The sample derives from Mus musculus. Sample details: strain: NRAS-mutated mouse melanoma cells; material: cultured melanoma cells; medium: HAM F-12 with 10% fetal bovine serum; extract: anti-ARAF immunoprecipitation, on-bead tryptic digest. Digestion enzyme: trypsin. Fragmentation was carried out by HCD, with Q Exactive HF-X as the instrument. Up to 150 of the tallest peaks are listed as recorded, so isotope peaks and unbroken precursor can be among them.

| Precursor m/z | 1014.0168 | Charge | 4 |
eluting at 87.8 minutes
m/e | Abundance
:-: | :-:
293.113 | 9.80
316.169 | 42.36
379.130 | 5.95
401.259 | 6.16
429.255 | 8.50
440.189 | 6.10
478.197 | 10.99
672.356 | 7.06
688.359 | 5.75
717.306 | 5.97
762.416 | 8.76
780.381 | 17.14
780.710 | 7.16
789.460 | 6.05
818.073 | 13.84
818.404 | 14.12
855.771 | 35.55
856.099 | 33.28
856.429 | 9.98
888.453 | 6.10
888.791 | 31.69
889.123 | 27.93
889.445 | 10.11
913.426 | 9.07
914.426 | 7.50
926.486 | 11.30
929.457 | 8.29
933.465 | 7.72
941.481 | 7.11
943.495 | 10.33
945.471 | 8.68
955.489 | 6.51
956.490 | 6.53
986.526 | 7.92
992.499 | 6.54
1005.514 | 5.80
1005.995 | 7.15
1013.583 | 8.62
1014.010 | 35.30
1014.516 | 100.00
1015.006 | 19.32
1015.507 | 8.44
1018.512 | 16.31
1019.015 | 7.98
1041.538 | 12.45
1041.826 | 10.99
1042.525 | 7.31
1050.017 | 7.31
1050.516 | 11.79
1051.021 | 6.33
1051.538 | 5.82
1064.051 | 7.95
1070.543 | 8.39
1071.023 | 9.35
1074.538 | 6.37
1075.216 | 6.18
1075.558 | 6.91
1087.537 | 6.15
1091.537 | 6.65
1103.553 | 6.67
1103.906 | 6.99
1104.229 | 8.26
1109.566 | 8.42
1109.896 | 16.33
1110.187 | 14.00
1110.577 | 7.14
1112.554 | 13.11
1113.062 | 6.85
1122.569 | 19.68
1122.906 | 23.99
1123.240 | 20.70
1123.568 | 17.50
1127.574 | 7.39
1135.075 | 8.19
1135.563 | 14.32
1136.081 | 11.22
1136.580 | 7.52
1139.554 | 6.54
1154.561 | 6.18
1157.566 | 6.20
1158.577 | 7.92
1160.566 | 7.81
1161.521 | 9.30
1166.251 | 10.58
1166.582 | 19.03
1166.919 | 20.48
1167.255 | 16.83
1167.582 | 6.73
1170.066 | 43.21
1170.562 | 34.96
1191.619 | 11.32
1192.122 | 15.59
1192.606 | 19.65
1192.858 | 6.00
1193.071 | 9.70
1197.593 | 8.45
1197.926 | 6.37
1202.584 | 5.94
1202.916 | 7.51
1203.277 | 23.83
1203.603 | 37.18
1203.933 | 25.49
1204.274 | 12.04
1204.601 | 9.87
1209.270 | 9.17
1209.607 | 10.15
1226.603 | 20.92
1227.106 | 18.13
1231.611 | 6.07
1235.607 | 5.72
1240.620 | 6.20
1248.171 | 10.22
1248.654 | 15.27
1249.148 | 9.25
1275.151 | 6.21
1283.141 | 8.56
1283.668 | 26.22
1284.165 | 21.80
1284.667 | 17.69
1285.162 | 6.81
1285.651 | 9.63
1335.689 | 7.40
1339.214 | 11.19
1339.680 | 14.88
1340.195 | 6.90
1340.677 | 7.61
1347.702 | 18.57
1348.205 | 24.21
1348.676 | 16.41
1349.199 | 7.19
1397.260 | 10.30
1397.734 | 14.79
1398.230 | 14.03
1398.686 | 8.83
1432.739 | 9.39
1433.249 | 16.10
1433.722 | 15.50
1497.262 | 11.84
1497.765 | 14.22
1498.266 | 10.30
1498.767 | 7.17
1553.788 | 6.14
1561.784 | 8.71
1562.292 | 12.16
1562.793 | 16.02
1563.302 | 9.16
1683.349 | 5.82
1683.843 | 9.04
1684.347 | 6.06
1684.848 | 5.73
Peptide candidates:
  MALIQMGSVEEAVQALIELHNHDLGENHHLRVSFSK (secure, 99%)
Theoretical neutral mass: 4052.0360 Da
Mass error: +0.5 ppm
Share of listed intensity explained: 33%
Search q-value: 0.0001
Source protein: Polypyrimidine tract-binding protein 1 (Ptbp1, P17225)
Position in protein: 517-552
Observed mass: 4052.038 Da
Identified fragments:
316.169,b3
401.259,a4
429.255,b4
688.359,b6
762.416,y13^2
888.453,y15^2
945.471,y16^2
955.489,y25^3
1014.010,prec^4
1041.538,y27^3
1042.525,b10-18
1070.543,y18^2
1074.538,y28^3
1103.553,y29^3
1122.569,y30^3
1122.906,y30^3 isotope
1123.240,y30^3 2nd isotope
1123.568,y30^3 3rd isotope
1135.075,y19^2
1166.251,y31^3
1166.582,y31^3 isotope
1166.919,y31^3 2nd isotope
1167.255,y31^3 3rd isotope
1191.619,y20^2
1192.122,y20^2 isotope
1248.171,y21^2
1275.151,y22-17^2
1283.668,y22^2
1284.165,y22^2 isotope
1284.667,y22^2 2nd isotope
1285.162,y22^2 3rd isotope
1335.689,y11-18
1347.702,y23^2
1348.205,y23^2 isotope
1432.739,y25^2
1433.249,y25^2 isotope
1497.262,y26^2
1497.765,y26^2 isotope
1498.266,y26^2 2nd isotope
1498.767,y26^2 3rd isotope
1561.784,y27^2
1562.292,y27^2 isotope
1562.793,y27^2 2nd isotope
1563.302,y27^2 3rd isotope
1683.349,y30^2
1683.843,y30^2 isotope
1684.347,y30^2 2nd isotope
1684.848,y30^2 3rd isotope